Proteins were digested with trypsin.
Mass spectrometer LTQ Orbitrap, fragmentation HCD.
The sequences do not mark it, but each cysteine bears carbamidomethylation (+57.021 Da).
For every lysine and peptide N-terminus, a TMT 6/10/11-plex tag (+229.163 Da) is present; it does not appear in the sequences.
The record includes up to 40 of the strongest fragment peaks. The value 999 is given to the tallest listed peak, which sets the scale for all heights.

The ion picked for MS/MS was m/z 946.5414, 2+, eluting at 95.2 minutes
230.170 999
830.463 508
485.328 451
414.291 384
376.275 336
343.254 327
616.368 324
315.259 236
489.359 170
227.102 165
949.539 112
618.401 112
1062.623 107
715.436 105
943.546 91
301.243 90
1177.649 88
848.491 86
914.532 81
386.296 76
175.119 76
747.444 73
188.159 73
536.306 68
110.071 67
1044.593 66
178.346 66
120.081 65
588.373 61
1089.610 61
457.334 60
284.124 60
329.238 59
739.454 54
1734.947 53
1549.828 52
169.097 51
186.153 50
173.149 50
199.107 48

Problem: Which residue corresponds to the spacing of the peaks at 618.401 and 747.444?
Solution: The distance between the peaks is 129.043, which fits the residue mass of glutamate (E), 129.043.

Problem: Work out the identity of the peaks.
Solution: y_1 = 376.275; y_2 = 489.359; y_3 = 618.401; y_4 = 747.444; y_5 = 848.491; y_6 = 949.539; y_7 = 1062.623; y_8 = 1177.649; y_12 = 1549.828; b_1 = 343.254; b_2 = 414.291; b_3 = 485.328; b_4 = 616.368; b_5 = 715.436; b_6 = 830.463; b_7 = 943.546; b_8 = 1044.593; a_1 = 315.259; a_2 = 386.296; a_3 = 457.334; a_4 = 588.373; whole tag = 230.170

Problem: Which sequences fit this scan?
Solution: LAAMVDITTEELK (prob. 99%)

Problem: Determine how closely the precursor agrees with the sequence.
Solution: From the calculated m/z, 946.5444, an error of -3.1 ppm follows.

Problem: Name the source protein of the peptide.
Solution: Interleukin-1 receptor-associated kinase 4 (IRAK4, Q9NWZ3, Homo sapiens), residues 215 to 227.

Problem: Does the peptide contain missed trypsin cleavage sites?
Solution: Missed cleavages: none.